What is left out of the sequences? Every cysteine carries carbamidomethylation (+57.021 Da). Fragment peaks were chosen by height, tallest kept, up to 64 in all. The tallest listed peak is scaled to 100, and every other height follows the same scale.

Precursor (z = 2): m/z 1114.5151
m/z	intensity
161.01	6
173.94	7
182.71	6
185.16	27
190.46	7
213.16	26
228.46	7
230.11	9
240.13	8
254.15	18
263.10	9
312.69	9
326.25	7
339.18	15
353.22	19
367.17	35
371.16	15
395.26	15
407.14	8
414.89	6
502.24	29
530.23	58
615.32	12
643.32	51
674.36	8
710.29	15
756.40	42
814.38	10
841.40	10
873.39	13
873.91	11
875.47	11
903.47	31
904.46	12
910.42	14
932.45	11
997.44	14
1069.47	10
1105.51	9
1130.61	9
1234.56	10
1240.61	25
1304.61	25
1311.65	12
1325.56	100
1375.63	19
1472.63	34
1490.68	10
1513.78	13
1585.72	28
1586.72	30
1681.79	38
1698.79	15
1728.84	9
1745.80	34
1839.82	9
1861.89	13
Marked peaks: 230.11 b3 | 339.18 a4 | 367.17 b4 | 502.24 a5 | 530.23 b5 | 615.32 a6 | 643.32 b6 | 710.29 y6 | 756.40 b7 | 841.40 y15-NH3++ | 875.47 a8 | 903.47 b8 | 910.42 y8 | 997.44 y9 | 1105.51 precursor-H2O++ | 1325.56 y12 | 1472.63 y13 | 1585.72 y14 | 1586.72 y14 isotope | 1681.79 y15-NH3 | 1698.79 y15
Putative peptide: TGAHYILFPCASSLCGCSVK
Probability: 90%
PTMs: only the fixed ones
Formula: C96H150N26O29S3
Calculated monoisotopic mass: 2227.0224 Da
Share of listed intensity explained: 57%
Bond coverage: 9 of 19
Taxon: Homo sapiens
Observed mass: 2227.016 Da
Order not fixed by the main ion series: T1-A3, P9-A11, S13-L14, C15-K20

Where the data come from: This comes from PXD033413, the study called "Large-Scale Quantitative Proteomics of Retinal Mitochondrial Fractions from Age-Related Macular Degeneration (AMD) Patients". The biological source of the sample is Homo sapiens. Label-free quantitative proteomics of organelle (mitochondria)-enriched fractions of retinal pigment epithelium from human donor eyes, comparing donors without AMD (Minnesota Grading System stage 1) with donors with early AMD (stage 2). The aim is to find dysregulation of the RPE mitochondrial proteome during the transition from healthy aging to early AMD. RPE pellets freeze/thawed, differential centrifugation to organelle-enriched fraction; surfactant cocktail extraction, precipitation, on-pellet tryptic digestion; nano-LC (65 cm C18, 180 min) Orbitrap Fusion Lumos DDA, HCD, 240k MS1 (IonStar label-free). The sample: material: retinal pigment epithelium, organelle-enriched fraction; clinical group: early AMD (Minnesota Grading System stage 2). Proteolysis was carried out with trypsin. Which instrument? Orbitrap Fusion Lumos.